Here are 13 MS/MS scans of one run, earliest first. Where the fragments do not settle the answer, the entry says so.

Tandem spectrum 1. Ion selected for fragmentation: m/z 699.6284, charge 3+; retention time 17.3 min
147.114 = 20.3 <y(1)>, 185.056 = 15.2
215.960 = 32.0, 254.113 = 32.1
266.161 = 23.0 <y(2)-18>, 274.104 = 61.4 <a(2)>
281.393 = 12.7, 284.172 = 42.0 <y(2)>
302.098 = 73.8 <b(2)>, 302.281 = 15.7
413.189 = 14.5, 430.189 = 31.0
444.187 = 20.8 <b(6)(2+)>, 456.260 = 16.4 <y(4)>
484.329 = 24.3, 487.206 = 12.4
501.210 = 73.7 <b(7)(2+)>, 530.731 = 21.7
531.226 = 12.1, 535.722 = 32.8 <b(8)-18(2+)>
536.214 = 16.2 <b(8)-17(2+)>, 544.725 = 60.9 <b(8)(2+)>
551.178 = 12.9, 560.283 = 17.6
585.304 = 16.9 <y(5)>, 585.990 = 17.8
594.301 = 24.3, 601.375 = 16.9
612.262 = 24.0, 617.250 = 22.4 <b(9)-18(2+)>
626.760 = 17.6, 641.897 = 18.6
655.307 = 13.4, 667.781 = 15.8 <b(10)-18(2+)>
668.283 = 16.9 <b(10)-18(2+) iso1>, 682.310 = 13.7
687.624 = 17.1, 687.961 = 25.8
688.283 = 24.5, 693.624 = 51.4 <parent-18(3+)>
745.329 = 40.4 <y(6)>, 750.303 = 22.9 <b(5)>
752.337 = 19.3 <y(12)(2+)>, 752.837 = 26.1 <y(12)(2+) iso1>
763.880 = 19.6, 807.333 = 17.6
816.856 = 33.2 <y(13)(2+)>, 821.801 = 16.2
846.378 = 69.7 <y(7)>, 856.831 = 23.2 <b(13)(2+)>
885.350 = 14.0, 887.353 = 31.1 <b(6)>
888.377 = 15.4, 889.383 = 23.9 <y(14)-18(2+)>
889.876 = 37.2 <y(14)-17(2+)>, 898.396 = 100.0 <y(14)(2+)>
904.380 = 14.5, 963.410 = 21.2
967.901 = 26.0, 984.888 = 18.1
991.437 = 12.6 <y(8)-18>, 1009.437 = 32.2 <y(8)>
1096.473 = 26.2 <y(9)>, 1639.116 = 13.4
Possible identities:
#1 [+57.0215]-DEYERHNSYTC[+57.0215]EATHK - toss-up, 55%
#2 DE[+57.0215]YERHNSYTC[+57.0215]EATHK - long shot, 10%
#3 D[+57.0215]EYERHNSYTC[+57.0215]EATHK - long shot, 10%
#4 anything else - long shot, 25%
Same sequence; the site is what is uncertain.

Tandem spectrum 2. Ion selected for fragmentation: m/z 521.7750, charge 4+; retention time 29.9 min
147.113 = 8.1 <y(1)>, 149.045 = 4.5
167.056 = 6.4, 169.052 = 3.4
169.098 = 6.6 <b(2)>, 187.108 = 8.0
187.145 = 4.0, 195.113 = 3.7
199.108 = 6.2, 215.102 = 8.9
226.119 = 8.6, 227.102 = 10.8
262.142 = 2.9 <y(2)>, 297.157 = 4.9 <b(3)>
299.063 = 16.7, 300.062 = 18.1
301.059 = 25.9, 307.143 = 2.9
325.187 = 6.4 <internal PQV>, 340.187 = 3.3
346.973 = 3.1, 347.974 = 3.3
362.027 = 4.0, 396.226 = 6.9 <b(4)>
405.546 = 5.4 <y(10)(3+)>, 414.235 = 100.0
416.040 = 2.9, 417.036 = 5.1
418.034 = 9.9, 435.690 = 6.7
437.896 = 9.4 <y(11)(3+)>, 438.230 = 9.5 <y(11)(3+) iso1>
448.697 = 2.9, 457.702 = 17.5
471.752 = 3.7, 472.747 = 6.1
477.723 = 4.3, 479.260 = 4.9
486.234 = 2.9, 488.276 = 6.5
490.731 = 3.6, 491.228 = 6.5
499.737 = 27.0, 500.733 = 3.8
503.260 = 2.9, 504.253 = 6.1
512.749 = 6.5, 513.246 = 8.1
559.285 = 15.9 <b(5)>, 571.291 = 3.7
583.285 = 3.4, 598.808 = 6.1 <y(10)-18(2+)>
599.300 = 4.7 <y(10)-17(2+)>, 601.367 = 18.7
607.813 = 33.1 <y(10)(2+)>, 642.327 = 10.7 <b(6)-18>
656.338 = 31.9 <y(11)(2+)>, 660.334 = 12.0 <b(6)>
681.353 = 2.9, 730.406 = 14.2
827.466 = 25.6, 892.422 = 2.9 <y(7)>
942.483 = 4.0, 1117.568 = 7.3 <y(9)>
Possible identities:
#1 APQVYTIPPPKEQMAK[+43.0058]DK - likely, 70%
#2 APQVYTIPPPK[+43.0058]EQMAKDK - long shot, 5%
#3 anything else - long shot, 25%
Same sequence; the site is what is uncertain.

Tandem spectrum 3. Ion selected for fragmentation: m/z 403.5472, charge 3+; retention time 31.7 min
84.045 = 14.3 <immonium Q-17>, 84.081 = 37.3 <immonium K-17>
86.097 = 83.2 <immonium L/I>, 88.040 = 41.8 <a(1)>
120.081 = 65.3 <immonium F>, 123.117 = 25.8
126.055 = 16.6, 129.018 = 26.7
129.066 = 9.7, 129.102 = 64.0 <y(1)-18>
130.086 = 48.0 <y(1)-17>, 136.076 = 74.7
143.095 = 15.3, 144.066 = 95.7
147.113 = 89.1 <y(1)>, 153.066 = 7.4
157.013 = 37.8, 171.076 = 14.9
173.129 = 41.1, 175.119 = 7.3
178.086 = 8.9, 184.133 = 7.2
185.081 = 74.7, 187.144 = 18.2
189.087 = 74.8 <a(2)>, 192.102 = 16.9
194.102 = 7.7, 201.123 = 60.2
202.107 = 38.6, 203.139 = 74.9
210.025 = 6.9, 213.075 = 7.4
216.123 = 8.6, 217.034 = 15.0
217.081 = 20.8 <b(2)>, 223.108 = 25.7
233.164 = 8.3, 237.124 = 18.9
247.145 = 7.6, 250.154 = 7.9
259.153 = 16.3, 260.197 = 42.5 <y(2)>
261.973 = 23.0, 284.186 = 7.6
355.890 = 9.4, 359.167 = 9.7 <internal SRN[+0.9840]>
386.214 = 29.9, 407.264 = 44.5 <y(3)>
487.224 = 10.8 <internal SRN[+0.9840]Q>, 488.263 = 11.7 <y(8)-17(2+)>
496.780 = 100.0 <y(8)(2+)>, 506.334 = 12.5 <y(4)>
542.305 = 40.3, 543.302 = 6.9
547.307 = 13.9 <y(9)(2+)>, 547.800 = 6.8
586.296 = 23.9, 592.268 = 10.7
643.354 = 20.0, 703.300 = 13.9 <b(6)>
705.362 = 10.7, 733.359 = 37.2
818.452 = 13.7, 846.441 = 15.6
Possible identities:
#1 DTSRN[+0.9840]QVFLK - toss-up, 60%
#2 DTSRNQ[+0.9840]VFLK - long shot, 35%
Same sequence; the site is what is uncertain.
Taxon: Mus musculus

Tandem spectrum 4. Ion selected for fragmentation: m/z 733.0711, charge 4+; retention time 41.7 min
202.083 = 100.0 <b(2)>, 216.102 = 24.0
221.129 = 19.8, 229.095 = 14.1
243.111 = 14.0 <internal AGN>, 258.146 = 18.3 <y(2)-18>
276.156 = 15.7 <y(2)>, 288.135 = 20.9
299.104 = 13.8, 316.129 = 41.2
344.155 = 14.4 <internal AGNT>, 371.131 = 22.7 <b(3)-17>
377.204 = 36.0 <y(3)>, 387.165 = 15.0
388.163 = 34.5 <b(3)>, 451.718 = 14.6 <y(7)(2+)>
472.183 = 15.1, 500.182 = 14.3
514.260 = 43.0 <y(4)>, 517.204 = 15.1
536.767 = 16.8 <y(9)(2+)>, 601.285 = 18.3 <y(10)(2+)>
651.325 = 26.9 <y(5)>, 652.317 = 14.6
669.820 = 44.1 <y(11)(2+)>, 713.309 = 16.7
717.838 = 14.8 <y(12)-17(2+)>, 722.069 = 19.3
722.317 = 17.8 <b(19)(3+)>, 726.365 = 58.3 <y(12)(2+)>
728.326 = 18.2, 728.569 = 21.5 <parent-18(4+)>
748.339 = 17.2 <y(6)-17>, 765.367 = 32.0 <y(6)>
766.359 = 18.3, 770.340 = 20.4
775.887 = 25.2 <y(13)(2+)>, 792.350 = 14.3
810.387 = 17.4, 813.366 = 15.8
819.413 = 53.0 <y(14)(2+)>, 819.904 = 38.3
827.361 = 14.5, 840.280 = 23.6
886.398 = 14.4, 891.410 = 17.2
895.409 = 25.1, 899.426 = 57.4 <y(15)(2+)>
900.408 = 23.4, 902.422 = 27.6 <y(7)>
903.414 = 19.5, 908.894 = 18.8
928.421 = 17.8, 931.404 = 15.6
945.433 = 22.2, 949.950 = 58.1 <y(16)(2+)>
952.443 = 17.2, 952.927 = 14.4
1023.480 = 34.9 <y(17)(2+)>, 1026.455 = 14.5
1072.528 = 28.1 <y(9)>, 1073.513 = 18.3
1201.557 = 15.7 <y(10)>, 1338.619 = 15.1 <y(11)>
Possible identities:
#1 SNWEAGNTFTC[+57.0215]SVLHEGLHNHHTEK plus an aluminium ion in place of three protons (+23.958 Da), site not determined - very likely, 90%

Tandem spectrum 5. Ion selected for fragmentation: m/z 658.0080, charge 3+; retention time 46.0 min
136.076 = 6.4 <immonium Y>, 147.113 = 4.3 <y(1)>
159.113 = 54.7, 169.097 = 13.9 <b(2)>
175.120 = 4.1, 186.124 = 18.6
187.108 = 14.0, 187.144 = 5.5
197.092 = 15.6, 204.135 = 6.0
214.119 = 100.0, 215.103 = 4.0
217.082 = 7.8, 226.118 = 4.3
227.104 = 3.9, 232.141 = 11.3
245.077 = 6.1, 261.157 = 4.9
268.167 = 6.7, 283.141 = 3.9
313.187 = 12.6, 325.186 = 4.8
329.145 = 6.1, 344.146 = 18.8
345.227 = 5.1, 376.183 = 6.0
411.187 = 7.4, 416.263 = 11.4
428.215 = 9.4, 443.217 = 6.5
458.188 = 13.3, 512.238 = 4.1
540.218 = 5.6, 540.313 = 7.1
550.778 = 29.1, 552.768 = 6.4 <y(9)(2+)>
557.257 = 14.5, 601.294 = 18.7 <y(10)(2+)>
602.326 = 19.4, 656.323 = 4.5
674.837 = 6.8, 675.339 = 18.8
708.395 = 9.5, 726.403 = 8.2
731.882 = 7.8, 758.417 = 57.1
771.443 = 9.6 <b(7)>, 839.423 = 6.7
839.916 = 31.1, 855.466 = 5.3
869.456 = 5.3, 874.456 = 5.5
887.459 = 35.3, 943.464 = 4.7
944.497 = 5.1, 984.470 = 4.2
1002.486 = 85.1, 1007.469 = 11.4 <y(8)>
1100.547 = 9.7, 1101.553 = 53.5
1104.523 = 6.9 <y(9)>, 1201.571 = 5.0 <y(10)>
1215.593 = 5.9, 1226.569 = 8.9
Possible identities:
#1 APQVYVLPPPEEEM[+15.9949]TKK - toss-up, 50%
#2 anything else - toss-up, 50%

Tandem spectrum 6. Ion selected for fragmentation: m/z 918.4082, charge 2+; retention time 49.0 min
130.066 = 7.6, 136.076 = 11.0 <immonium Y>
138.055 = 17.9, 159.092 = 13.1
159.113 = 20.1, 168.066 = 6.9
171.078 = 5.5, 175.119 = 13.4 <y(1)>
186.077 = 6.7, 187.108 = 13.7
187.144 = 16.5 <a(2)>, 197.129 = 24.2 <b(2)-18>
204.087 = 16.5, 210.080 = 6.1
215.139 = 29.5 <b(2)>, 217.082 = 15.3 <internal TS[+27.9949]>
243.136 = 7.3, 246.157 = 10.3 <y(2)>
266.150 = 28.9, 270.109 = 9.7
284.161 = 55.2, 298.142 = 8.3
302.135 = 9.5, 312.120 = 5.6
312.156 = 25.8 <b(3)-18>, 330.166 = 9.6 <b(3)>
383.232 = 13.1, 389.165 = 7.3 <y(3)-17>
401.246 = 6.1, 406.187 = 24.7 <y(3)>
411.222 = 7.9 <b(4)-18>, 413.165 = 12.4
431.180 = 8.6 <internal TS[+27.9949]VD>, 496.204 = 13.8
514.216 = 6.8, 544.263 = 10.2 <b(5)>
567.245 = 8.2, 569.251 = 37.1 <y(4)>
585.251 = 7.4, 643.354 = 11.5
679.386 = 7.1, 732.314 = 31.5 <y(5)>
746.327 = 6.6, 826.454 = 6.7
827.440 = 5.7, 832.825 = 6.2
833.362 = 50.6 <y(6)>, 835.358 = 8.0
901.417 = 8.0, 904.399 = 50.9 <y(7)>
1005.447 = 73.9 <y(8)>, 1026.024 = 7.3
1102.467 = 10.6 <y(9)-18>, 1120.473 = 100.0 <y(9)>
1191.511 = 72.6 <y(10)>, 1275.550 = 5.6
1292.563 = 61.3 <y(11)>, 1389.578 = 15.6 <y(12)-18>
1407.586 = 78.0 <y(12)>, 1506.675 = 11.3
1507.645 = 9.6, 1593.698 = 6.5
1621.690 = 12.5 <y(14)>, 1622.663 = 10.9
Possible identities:
#1 ITS[+27.9949]VDTADTATYYC[+57.0215]AR - very likely, 90%
Precursor mass error: -1.4 ppm
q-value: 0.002
Taxon: Mus musculus

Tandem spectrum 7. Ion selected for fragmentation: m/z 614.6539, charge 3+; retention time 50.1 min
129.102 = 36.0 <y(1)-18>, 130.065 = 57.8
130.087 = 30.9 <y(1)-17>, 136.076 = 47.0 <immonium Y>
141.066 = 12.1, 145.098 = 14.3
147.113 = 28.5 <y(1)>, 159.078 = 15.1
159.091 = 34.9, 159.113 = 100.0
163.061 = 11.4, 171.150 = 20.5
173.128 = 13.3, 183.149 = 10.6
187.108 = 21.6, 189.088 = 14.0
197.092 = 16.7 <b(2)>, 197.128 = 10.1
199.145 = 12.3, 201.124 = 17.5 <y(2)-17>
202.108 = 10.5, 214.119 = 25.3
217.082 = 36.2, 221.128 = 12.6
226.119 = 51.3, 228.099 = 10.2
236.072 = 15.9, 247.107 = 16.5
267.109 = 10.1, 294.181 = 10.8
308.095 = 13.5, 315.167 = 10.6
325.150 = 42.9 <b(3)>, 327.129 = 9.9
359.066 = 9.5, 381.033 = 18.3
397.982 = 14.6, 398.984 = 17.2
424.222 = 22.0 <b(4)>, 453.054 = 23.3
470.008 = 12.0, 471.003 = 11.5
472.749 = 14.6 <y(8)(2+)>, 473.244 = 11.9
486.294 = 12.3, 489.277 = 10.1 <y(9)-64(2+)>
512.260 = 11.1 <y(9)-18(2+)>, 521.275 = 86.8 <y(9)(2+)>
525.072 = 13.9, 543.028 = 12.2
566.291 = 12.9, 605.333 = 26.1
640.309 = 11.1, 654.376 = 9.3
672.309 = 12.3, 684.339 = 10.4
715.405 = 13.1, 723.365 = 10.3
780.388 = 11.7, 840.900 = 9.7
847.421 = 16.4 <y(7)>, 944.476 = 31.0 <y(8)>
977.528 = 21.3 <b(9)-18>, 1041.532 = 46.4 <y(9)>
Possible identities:
#1 [+27.9949]-APQVYTIPPPKEQM[+15.9949]AK - toss-up, 40%
#2 anything else - toss-up, 60%

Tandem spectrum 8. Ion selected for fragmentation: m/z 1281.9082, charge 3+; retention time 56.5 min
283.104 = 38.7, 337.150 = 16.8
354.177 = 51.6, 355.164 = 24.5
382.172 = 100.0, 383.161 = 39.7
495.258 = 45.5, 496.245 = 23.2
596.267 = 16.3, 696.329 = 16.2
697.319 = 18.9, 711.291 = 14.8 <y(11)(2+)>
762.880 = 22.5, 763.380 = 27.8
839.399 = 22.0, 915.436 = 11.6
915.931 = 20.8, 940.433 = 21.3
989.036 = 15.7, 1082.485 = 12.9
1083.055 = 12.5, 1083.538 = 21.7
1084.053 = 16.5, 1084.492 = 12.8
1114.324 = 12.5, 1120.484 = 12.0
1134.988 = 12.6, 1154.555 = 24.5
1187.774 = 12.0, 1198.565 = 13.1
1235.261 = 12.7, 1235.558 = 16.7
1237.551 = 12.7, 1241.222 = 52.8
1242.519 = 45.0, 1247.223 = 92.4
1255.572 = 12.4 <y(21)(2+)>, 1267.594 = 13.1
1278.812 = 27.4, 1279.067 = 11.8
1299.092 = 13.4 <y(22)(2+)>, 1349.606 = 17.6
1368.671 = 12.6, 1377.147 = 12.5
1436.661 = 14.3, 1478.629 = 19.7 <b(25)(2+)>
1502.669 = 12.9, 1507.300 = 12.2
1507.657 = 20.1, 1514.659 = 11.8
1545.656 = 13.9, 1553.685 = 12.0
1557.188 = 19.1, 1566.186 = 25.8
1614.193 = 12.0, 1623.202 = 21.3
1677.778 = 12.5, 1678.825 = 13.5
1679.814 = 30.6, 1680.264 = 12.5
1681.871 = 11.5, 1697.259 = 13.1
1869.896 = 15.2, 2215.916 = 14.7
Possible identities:
#1 C[+57.0215]TFDMFNFLASQHRVLPEGATC[+57.0215]DEEEDEVQLR - long shot, 35%
#2 anything else - likely, 65%

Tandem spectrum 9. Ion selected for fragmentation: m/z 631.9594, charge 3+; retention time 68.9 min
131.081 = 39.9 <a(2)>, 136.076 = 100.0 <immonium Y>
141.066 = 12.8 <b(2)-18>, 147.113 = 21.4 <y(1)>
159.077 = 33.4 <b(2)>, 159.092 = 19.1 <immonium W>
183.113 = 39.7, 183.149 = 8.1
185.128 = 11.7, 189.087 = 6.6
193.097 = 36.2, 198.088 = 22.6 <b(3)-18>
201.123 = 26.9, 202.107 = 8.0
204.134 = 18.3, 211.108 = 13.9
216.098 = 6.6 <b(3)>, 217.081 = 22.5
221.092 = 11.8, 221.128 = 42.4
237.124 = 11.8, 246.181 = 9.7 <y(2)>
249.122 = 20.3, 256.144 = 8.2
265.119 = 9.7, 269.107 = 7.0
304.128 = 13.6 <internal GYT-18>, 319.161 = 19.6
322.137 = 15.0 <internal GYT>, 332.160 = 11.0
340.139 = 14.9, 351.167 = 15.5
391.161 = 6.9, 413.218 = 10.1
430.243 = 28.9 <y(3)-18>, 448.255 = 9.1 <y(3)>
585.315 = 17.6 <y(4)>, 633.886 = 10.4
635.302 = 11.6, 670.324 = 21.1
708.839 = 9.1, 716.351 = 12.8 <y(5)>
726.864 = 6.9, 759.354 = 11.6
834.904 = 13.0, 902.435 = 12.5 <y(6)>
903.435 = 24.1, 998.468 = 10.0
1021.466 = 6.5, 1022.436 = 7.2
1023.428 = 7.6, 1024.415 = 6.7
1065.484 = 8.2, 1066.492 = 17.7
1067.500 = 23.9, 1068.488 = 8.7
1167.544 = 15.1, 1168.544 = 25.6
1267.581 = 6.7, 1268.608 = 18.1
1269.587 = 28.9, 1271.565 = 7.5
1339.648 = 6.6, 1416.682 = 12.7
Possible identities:
#1 ASGYTFTTYWMHW[+15.9949]VK - likely, 75%
#2 anything else - long shot, 25%

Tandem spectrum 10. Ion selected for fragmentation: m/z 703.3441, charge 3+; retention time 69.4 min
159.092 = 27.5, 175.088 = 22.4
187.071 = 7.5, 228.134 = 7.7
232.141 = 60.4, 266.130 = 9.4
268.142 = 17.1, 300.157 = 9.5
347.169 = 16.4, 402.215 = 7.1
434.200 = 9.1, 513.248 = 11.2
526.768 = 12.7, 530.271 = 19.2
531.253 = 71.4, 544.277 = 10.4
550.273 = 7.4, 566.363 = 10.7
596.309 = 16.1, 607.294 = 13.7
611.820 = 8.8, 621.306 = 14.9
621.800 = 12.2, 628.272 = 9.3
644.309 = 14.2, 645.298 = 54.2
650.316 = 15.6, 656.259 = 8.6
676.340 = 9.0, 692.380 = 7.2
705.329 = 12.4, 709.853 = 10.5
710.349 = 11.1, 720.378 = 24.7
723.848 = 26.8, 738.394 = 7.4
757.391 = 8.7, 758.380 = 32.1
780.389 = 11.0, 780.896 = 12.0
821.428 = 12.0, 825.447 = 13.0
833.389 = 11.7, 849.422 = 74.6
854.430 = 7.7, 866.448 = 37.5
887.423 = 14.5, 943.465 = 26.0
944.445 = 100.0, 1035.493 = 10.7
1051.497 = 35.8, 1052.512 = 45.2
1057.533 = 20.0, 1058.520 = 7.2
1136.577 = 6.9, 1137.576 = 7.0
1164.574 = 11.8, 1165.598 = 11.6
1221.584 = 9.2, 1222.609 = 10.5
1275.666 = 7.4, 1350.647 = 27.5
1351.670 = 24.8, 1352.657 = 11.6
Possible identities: no reliable match

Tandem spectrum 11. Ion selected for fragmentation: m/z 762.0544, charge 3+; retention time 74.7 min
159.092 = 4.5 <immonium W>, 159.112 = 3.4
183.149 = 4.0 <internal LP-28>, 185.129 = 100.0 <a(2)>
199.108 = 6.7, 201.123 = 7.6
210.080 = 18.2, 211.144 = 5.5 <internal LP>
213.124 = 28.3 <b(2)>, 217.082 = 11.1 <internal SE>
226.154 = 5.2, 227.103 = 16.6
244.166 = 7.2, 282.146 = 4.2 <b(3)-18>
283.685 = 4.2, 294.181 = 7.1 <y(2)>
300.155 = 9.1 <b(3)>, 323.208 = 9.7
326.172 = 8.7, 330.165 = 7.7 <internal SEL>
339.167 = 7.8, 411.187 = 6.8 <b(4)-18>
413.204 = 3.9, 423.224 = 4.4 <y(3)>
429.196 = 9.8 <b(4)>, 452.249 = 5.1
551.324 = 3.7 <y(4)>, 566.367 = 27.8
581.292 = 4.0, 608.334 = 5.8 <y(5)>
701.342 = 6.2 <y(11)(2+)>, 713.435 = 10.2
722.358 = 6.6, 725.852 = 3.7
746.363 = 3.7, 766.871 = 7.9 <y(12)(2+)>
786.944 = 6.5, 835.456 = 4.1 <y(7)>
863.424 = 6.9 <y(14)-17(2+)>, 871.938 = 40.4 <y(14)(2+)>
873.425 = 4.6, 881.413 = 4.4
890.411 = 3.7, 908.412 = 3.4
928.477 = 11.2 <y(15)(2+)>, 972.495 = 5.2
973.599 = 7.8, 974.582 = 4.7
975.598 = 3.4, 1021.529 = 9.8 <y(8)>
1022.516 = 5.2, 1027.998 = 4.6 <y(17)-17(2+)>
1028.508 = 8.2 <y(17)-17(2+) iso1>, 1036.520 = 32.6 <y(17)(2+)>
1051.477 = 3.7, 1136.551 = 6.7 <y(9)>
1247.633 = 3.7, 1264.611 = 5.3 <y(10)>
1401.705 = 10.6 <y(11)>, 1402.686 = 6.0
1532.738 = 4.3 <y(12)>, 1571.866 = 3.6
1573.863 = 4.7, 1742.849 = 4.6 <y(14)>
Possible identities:
#1 [+26.0157]-SVSELPIMHQDWLNGKEFK - likely, 75%
#2 anything else - long shot, 25%

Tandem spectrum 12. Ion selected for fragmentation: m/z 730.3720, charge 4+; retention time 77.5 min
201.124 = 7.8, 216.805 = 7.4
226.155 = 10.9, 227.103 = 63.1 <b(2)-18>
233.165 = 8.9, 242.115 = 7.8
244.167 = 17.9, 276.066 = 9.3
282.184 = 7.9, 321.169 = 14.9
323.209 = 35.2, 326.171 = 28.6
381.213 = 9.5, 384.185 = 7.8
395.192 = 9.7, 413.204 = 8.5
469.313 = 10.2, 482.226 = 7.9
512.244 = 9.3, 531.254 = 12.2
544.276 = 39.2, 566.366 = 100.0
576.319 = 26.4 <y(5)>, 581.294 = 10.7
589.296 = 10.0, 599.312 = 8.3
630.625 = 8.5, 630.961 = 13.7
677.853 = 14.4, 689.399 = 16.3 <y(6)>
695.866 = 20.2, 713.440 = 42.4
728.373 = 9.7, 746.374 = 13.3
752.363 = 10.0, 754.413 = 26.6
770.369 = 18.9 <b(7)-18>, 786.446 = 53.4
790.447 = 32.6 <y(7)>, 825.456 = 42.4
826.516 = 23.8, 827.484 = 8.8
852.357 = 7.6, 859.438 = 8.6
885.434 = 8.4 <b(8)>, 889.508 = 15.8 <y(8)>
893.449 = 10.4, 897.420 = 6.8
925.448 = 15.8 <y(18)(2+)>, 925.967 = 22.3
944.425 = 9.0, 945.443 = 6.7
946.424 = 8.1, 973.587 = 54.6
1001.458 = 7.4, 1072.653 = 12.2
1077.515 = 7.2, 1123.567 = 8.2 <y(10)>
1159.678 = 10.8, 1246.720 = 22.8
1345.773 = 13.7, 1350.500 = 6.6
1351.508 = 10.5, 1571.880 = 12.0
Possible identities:
#1 [+42.0106]-TTPPSVYPLAPGSAAQTNSM[+15.9949]VTLGC[+57.0215]LVK - long shot, 30%
#2 [+42.0106]-TTPPSVYPLAP[+15.9949]GSAAQTNSMVTLGC[+57.0215]LVK - long shot, 5%
#3 anything else - likely, 65%
Same sequence; the site is what is uncertain.

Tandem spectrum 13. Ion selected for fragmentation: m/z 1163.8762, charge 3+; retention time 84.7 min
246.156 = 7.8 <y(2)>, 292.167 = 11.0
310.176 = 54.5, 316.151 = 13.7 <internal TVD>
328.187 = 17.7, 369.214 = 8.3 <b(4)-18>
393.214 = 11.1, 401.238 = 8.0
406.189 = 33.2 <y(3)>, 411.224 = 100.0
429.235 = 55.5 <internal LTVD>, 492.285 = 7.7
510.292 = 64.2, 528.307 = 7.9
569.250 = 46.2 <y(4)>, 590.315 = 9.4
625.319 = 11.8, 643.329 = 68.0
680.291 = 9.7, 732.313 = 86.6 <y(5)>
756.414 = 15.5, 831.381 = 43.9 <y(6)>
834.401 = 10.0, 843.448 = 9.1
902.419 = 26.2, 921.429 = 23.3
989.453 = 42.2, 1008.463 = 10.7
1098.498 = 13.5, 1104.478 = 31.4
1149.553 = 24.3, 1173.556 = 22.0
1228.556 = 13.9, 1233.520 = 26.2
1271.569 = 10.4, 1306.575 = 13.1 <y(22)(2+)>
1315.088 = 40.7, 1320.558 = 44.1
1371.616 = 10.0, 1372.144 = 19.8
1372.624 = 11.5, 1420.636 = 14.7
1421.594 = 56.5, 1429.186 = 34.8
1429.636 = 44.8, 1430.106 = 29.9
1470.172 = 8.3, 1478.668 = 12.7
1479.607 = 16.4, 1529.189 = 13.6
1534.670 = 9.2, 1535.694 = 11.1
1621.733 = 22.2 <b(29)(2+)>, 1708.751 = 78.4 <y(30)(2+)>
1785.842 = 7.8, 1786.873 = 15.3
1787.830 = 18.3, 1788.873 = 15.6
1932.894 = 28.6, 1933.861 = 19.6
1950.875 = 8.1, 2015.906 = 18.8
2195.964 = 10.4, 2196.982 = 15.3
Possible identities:
#1 ATLTVDTSSSTAYM[+15.9949]ELHSLTSEDSLVYYC[+57.0215]AR with an M+2 precursor - toss-up, 55%
#2 anything else - toss-up, 45%

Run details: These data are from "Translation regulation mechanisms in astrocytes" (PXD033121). The sample derives from Mus musculus. The proteins were cleaved with trypsin. These are HCD spectra acquired on Q Exactive HF.